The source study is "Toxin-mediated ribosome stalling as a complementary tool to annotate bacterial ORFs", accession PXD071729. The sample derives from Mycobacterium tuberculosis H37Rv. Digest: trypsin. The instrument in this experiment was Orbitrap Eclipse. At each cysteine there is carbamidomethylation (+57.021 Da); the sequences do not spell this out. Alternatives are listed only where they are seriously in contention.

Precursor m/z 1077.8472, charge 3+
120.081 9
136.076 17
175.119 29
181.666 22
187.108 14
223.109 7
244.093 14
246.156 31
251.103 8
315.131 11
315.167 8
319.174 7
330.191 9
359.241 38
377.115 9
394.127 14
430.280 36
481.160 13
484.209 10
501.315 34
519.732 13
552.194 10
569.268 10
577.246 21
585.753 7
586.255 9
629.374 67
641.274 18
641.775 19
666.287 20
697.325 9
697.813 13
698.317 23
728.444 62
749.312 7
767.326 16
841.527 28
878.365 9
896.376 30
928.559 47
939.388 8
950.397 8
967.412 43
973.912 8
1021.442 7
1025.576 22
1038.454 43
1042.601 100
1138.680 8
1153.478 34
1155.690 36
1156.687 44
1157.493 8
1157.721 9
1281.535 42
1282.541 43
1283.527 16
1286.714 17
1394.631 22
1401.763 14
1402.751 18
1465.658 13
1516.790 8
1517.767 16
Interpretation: DVADHQTEAADQIASYDDMLNSLVQAALAR [99%]
Modified residues: none; Molecular formula: C135H215N39O51S; Backbone bonds with an ion: 23 of 29; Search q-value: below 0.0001; From protein: Magnesium transport protein CorA (corA, O50455); Organism: Mycobacterium tuberculosis; Order not shown by the fragments: D1-Q6, S15-Y16
Interpreted peaks:
ion	m/z
y1	175.119
y2	246.156
y3	359.241
y4	430.280
y5	501.315
y6	629.374
y7	728.444
y8	841.527
y9	928.559
y10	1042.601
y11	1155.690
y12	1286.714
y13	1401.763
y14	1516.790
b6	666.287
b7	767.326
b8	896.376
b9	967.412
b9²⁺	484.209
b10	1038.454
b10²⁺	519.732
b11	1153.478
b11²⁺	577.246
b12	1281.535
b12²⁺	641.274
b13	1394.631
b13²⁺	697.813
b14	1465.658
y10-NH3	1025.576
b8-H2O	878.365
b9-NH3	950.397
a2	187.108
int SY-CO	223.109
int DQ	244.093
int SY	251.103
int ADQ	315.131
int LNS	315.167
int YDD	394.127
int SYDD	481.160
Imm-Y	136.076
b12²⁺+i	641.775
y11+i	1156.687
b12+i	1282.541